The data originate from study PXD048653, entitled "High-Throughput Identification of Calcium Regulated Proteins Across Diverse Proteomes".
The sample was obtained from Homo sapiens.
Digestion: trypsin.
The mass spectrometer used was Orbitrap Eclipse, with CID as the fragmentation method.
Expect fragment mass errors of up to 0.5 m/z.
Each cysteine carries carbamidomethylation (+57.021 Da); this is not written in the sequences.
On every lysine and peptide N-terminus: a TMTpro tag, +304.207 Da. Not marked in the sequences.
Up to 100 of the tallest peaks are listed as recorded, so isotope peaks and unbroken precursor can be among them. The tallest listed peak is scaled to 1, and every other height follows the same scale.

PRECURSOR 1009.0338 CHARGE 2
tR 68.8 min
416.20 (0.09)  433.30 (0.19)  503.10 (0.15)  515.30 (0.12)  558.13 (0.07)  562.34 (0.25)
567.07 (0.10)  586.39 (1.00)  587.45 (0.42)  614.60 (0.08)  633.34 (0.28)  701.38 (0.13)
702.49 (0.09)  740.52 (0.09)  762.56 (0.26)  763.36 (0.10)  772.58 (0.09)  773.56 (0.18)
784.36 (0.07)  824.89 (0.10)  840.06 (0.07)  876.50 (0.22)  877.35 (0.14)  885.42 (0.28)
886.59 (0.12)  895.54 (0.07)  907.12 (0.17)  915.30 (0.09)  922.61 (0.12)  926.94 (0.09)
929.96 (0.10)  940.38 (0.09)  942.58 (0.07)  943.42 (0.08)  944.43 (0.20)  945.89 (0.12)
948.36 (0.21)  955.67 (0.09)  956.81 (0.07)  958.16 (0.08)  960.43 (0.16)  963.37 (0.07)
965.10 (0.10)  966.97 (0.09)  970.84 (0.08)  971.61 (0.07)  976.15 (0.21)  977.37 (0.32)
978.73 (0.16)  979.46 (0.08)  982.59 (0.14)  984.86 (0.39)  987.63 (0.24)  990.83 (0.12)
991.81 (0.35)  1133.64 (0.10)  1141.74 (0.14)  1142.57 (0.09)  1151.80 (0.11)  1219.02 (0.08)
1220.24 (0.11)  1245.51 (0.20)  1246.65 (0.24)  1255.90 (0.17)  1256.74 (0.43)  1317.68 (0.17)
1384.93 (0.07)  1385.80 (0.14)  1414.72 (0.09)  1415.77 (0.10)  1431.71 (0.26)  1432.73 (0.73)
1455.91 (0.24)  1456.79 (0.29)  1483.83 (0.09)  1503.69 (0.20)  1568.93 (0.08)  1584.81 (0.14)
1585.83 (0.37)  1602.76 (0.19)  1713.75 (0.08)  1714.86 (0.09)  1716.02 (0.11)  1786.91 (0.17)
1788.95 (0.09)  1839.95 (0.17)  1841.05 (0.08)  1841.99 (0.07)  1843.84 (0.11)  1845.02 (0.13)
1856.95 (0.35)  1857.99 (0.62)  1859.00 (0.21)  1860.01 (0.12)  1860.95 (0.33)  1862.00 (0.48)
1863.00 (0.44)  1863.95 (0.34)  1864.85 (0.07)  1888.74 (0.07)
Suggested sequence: QEAENQQLADAVLAGR
Chance of being right: 0.99
Molecular formula: C78[13C]7H142N24[15N]2O30 | Theoretical neutral mass: 2016.0561 Da | Mass error: -1.5 ppm | Share of listed intensity explained: 27% | Species: Homo sapiens
Matched peaks: 416.20 [y4], 433.30 [b1], 515.30 [y5], 562.34 [b2], 586.39 [y6], 587.45 [y6 isotope], 633.34 [b3], 701.38 [y7], 762.56 [b4], 763.36 [b4 isotope], 772.58 [y8], 876.50 [b5], 877.35 [b5 isotope], 885.42 [y9], 886.59 [y9 isotope], 1141.74 [y11], 1142.57 [y11 isotope], 1384.93 [y13], 1414.72 [b10-NH3], 1415.77 [b10-NH3 isotope], 1431.71 [b10], 1455.91 [y14], 1584.81 [y15]